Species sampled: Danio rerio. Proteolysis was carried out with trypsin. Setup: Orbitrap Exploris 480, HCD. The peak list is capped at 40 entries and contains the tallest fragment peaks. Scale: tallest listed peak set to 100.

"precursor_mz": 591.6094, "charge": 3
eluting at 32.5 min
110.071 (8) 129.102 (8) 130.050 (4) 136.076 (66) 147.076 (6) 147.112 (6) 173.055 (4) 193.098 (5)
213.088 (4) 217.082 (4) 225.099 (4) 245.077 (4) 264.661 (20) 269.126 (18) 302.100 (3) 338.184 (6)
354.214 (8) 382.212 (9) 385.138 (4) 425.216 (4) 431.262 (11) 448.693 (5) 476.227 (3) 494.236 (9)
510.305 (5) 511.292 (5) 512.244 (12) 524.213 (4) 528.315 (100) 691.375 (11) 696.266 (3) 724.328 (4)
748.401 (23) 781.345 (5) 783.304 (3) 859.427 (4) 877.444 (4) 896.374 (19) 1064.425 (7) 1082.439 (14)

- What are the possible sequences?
  LSHSSPDGDEGYPGNLK
Estimated probability: 99%
Competing matches: none

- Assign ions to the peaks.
  528.315 -> y5 | 136.076 -> imm. Y | 748.401 -> y7 | 264.661 -> y5(2+) | 896.374 -> b9 | 269.126 -> int. PGN | 1082.439 -> b11 | 512.244 -> b5 | 431.262 -> y4 | 691.375 -> y6 | 382.212 -> int. PGNL | 494.236 -> b5-18 | 110.071 -> imm. H | 129.102 -> y1-18 | 1064.425 -> b11-18 | 338.184 -> b3 | 147.112 -> y1 | 781.345 -> b8 | 448.693 -> b9(2+) | 511.292 -> y5-17 | 213.088 -> int. PD | 385.138 -> int. PDGD | 425.216 -> b4 | 225.099 -> int. SH | 877.444 -> y8 | 724.328 -> b7 | 245.077 -> int. DE | 173.055 -> int. DG | 217.082 -> int. DE-28 | 859.427 -> y8-18 | 302.100 -> int. GDE

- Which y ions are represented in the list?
  y1, y4, y5, y6, y7 and y8.